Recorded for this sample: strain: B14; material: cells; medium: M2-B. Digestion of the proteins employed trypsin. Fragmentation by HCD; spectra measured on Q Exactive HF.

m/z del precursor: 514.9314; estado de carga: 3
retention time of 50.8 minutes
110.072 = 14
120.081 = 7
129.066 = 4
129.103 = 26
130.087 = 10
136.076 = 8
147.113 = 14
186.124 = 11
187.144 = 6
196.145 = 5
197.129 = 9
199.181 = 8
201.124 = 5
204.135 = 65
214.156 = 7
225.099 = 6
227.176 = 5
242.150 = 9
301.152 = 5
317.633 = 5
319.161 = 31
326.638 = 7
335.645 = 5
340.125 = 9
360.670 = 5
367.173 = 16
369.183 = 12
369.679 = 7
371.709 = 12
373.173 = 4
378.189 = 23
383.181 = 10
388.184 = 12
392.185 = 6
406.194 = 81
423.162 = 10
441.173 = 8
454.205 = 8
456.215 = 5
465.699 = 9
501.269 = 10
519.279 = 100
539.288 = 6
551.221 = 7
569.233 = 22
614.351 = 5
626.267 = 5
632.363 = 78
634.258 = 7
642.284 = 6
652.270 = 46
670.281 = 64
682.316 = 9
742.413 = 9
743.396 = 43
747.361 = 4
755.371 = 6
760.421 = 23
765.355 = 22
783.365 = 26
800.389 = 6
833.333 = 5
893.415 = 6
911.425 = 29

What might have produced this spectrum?
TQHSDTLQILSDGK, 0.99

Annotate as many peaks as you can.
147.113 y1, 204.135 y2, 319.161 y3, 406.194 y4, 519.279 y5, 632.363 y6, 760.421 y7, 367.173 b3, 454.205 b4, 569.233 b5, 670.281 b6, 335.645 b6(2+), 783.365 b7, 392.185 b7(2+), 911.425 b8, 456.215 b8(2+), 129.103 y1-H2O, 130.087 y1-NH3, 186.124 y2-H2O, 301.152 y3-H2O, 388.184 y4-H2O, 501.269 y5-H2O, 614.351 y6-H2O, 742.413 y7-H2O, 743.396 y7-NH3, 371.709 y7-H2O(2+), 551.221 b5-H2O, 652.270 b6-H2O, 326.638 b6-H2O(2+), 765.355 b7-H2O, 383.181 b7-H2O(2+), 893.415 b8-H2O, 642.284 a6, 755.371 a7, 199.181 internal IL-CO, 201.124 internal LS, 214.156 internal LQ-CO, 225.099 internal HS, 227.176 internal IL, 242.150 internal LQ, 340.125 internal HSD, 373.173 internal LSDG, 441.173 internal HSDT, 110.072 immonium H